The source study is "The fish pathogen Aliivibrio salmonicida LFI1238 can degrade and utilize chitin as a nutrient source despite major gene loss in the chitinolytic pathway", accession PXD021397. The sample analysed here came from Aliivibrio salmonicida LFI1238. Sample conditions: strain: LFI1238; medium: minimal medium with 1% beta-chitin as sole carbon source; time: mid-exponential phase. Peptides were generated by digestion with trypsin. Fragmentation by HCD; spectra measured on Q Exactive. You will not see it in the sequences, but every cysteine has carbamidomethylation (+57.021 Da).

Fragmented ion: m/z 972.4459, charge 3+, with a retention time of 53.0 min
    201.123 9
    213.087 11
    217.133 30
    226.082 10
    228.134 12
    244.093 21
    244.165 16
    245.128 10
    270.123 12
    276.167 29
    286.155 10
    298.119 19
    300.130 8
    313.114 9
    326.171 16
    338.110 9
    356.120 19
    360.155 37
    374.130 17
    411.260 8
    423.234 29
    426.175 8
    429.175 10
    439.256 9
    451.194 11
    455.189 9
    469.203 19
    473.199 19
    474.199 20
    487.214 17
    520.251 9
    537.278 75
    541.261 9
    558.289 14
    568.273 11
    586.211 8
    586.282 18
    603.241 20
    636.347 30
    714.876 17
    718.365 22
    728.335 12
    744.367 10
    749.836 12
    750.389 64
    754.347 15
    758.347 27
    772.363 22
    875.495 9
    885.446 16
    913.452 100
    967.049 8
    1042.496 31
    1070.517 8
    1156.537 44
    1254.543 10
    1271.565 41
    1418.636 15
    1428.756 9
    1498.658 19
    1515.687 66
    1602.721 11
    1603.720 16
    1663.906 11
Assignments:
217.133  internal PF-CO
226.082  internal NE-H2O
228.134  b3
244.093  internal NE
245.128  internal PF
276.167  y2
286.155  internal VW
300.130  internal NAN
360.155  internal PFD
423.234  y3
429.175  internal NANE
469.203  b6-H2O
474.199  internal PFDN
487.214  b6
520.251  y4-NH3
537.278  y4
558.289  a7
568.273  b7-H2O
586.282  b7
603.241  internal PFDNE
636.347  y5
744.367  a8
749.836  y12-NH3^2
750.389  y6
754.347  b8-H2O
758.347  y12^2
772.363  b8
885.446  b9
913.452  y7
1042.496  y8
1070.517  b11
1156.537  y9
1254.543  y10-NH3
1271.565  y10
1418.636  y11
1498.658  y12-NH3
1515.687  y12
1602.721  y13
1603.720  y13 13C
Proposed peptide: IGGSGDVWLNANESPFDNEYNVNFTR - 0.99
PTMs: none | Molecular formula: C128H183N35O44 | Calculated mass: 2914.3158 Da | Error: +0.0 ppm | Cleavages seen: 18 of 25 | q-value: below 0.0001 | Taxon: Aliivibrio salmonicida | Measured neutral mass: 2914.316 Da